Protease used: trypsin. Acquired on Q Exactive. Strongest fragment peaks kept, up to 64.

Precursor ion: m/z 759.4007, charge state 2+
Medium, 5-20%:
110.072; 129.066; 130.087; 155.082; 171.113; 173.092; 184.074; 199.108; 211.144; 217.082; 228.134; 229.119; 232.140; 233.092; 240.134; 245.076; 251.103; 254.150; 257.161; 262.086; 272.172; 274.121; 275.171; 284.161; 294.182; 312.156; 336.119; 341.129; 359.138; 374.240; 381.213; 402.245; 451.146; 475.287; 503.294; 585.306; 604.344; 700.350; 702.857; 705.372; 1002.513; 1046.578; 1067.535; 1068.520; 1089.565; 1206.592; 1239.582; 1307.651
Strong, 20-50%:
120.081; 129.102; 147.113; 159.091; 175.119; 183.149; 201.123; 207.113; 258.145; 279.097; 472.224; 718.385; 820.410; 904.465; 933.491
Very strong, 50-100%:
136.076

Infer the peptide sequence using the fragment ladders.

The precursor m/z of 759.4007 at charge 2+ translates to a neutral mass of 1516.787 Da.

We read the y series from the C-terminus, starting from water plus a proton (19.018):
y1 147.113: +128.095 = K
y2 275.171: +128.058 = Q
y3 374.240: +99.069 = V
y4 475.287: +101.047 = T
y6 705.372: +230.085 = possibly E + T
y7 820.410: +115.038 = D
y8 933.491: +113.081 = L/I
y9 1046.578: +113.087 = L/I
y10 1206.592: +160.014 = C(+57.02)
y11 1307.651: +101.059 = T
MH+ minus the last y ion: 210.14 = possibly L/I + P

Start at 1.007 (a proton) and follow the b series from the N-terminus:
b2 211.144: +210.137 = possibly L/I + P
b4 472.224: +261.080 = possibly C(+57.02) + T, or M(+15.99) + N
b5 585.306: +113.082 = L/I

That gives <210.137>TC(+57.02)LLD<230.085>TVQK; these steps do not settle the rest. Mass does not tell L from I, so L stands for either.

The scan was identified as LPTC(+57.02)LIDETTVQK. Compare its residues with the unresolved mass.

210.137: LP, 210.137 by calculation
230.085: ET, 230.090 by calculation
Peptide mass: 1516.781 Da (calculated).

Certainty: 0.99
Peak labels: y1 (147.113), y2 (275.171), y3 (374.240), y4 (475.287), y6 (705.372), y7 (820.410), y8 (933.491), y9 (1046.578), y10 (1206.592), y11 (1307.651), y12++ (702.857), b2 (211.144), b4 (472.224), b5 (585.306), y1-H2O (129.102), y1-NH3 (130.087), y2-H2O (257.161), y2-NH3 (258.145), b3-H2O (294.182), a2 (183.149), internal PTC(+57.02)-H2O (341.129), internal PTC(+57.02) (359.138)